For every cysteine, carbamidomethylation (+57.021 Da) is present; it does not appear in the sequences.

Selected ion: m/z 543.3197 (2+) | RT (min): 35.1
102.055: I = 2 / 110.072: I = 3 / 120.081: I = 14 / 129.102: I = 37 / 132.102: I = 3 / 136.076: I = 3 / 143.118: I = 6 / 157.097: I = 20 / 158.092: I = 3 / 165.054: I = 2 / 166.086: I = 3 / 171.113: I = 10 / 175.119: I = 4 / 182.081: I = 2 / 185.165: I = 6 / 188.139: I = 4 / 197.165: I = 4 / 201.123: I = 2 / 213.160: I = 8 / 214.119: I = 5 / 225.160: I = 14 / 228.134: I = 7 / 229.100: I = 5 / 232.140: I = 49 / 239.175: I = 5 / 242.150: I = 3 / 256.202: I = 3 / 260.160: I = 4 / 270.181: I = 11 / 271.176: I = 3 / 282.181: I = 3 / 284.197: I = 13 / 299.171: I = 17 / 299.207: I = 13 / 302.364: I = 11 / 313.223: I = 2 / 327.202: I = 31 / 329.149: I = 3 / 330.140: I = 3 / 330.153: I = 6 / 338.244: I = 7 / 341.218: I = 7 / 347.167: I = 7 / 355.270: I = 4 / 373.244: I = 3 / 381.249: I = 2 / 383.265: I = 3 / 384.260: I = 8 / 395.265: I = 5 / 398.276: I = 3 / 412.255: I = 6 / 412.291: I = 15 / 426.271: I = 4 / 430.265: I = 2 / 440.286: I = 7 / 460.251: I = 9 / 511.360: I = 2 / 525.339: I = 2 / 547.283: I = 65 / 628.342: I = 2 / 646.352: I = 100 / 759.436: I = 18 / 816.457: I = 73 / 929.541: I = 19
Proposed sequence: GVLGIVSIDGR (near certain)
Chemical formula: C47H84N14O15 | Theoretical neutral mass: 1084.6241 Da | Bond coverage: 9 of 10 | Protein match: Tol-Pal system protein TolB (tolB, Q5ZV69) | Residues: 387-397 | Taxon: Legionella pneumophila | Order taken from the database: G1-V2
Peak identities: 646.352 is y6 | 816.457 is y8 | 547.283 is y5 | 232.140 is y2 | 129.102 is a2 | 327.202 is b4 | 157.097 is b2 | 929.541 is y9 | 759.436 is y7 | 412.291 is a5 | 299.207 is a4 | 284.197 is internal LGI | 270.181 is b3 | 171.113 is internal LG | 460.251 is y4 | 213.160 is internal VL | 347.167 is y3 | 440.286 is b5 | 185.165 is internal VL-CO | 143.118 is internal LG-CO | 175.119 is y1 | 383.265 is internal VLGI | 330.140 is y3-NH3 | 158.092 is y1-NH3 | 628.342 is y6-H2O | 201.123 is internal SI

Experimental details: Sample species: Legionella pneumophila. Protease used: trypsin. Fragmentation: HCD; instrument: Q Exactive.